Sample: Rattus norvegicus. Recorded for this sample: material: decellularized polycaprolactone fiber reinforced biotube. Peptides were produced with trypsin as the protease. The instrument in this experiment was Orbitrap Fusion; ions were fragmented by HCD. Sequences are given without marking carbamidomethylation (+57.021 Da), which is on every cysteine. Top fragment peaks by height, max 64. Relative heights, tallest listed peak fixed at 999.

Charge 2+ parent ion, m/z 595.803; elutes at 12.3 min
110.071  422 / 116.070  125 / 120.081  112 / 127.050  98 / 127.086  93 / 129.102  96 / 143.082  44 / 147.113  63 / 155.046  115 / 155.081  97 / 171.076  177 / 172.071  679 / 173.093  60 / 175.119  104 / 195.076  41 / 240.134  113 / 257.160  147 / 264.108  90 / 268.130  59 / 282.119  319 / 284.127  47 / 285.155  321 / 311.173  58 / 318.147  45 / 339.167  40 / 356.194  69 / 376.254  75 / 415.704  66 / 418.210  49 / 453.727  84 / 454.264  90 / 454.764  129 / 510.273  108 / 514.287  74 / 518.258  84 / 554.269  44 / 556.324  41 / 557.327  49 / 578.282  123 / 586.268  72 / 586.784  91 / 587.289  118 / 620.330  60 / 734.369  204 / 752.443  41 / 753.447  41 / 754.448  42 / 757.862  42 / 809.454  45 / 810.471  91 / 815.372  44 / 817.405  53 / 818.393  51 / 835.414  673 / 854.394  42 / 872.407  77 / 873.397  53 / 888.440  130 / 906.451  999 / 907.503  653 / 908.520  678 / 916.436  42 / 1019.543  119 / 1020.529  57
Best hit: GNIATNEDTKK
Estimated confidence: 99%
PTMs: none
Bond coverage: 7 of 10
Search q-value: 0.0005
Source protein: Fibrinogen beta chain (Fgb, P14480)
Location: 292-302
Termini: one end was not made by the enzyme
Residues whose order the peaks leave open: G1-N2, E7-D8, T9-K10
Annotation:
129.10  y1-18
147.11  y1
155.05  b2-17
155.08  int AT-18
172.07  b2
173.09  int AT
257.16  a3
268.13  b3-17
285.16  b3
339.17  b4-17
356.19  b4
376.25  y3
418.21  y7^2+
453.73  y8^2+
510.27  y9^2+
587.29  precursor-17^2+
620.33  y5
734.37  y6
817.41  y7-18
818.39  y7-17
835.41  y7
888.44  y8-18
906.45  y8
1019.54  y9